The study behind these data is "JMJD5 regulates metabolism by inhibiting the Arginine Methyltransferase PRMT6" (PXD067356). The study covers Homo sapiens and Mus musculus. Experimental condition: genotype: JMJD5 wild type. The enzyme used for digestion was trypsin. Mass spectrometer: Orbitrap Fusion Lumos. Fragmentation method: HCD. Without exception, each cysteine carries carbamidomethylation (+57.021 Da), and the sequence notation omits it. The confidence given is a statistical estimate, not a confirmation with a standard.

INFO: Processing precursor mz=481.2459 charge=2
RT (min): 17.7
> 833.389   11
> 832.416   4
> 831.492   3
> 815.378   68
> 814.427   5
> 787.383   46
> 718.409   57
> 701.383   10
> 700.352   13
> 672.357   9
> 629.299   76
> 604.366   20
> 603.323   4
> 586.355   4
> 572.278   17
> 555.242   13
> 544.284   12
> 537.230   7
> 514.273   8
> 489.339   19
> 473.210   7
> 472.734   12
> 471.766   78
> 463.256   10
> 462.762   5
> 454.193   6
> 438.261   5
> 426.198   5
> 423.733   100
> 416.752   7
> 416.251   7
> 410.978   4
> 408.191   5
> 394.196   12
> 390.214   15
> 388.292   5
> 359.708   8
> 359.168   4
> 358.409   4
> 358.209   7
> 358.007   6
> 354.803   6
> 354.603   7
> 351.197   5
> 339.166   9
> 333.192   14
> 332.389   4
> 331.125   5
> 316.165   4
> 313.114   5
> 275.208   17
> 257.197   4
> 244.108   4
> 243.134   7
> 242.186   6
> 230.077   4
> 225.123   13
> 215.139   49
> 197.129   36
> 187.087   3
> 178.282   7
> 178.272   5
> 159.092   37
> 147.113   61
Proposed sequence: DSRNVGWK
Confidence: confident
Calculated monoisotopic mass: 960.4777 Da
Mass error: -0.5 ppm
Bond coverage: 6 of 7
Observed mass: 960.477 Da
Order taken from the database: S2-R3
Assigned peaks: 147.113 is y1, 159.092 is imm W, 244.108 is internal GW, 316.165 is y2-NH3, 333.192 is y2, 359.168 is b3, 390.214 is y3, 408.191 is b7++, 423.733 is y7++, 472.734 is precursor-NH3++, 473.210 is b4, 544.284 is a5, 572.278 is b5, 603.323 is y5, 629.299 is b6, 787.383 is a7, 815.378 is b7
Looks chimeric with: ELNDTLKK, charge 2, m/z 480.77; its peaks: 243.134 is b2, 275.208 is y2, 388.292 is y3, 489.339 is y4, 604.366 is y5, 718.409 is y6, 814.427 is b7, 831.492 is y7